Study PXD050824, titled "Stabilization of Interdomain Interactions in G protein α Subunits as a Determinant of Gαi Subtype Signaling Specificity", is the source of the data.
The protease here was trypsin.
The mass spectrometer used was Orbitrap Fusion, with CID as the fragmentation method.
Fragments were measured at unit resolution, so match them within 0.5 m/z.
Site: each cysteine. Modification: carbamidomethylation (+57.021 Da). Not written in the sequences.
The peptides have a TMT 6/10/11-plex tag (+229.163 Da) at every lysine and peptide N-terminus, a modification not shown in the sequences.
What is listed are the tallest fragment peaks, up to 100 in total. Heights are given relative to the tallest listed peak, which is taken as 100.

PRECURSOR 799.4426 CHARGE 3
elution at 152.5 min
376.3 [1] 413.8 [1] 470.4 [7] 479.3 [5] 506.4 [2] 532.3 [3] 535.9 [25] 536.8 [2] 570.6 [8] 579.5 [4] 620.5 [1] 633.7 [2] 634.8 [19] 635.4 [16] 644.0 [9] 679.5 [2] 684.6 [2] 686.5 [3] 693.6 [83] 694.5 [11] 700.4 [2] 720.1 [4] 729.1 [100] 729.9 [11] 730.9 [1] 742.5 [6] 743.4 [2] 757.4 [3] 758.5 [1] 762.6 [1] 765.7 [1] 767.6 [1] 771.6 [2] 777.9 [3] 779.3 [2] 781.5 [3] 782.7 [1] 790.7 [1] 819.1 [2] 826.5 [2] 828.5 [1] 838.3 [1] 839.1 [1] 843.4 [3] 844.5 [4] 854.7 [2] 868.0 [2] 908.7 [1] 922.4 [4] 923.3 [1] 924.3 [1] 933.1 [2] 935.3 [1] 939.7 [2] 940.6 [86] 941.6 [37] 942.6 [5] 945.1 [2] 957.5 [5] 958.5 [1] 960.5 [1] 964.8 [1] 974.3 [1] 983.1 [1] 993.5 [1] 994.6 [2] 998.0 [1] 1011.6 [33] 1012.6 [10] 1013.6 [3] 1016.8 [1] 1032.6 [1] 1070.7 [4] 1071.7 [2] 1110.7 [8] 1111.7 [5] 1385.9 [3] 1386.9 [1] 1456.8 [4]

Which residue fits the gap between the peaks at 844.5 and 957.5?
The difference is 113.0, which corresponds to leucine or isoleucine (L/I), residue mass 113.1.

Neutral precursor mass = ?
(m/z − 1.00728) × 3 = 2395.306 Da.

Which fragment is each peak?
479.3 = b(7)++, 506.4 = y(9)++, 532.3 = y(4), 535.9 = b(8)++, 570.6 = b(9)-H2O++, 634.8 = b(10)-H2O++, 644.0 = b(10)++, 686.5 = b(4), 693.6 = b(11)++, 720.1 = b(12)-H2O++, 729.1 = b(12)++, 742.5 = y(6), 743.4 = y(6) iso1, 757.4 = b(5), 758.5 = b(5) iso1, 843.4 = y(7), 844.5 = b(6), 940.6 = y(8), 941.6 = y(8) iso1, 957.5 = b(7), 958.5 = b(7) iso1, 1011.6 = y(9), 1012.6 = y(9) iso1, 1070.7 = b(8), 1071.7 = b(8) iso1, 1110.7 = y(10), 1385.9 = b(11), 1386.9 = b(11) iso1, 1456.8 = b(12)

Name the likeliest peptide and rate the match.
DDLIASILSEVAPTPLDELR [near certain]

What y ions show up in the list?
y4, y6, y7, y8, y9 and y10.

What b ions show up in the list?
b4, b5, b6, b7, b8, b10, b11 and b12.

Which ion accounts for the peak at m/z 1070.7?
m/z: 1070.7 | Ion: b(8) | Description: the first 8 residues (DDLIASIL), charge 1+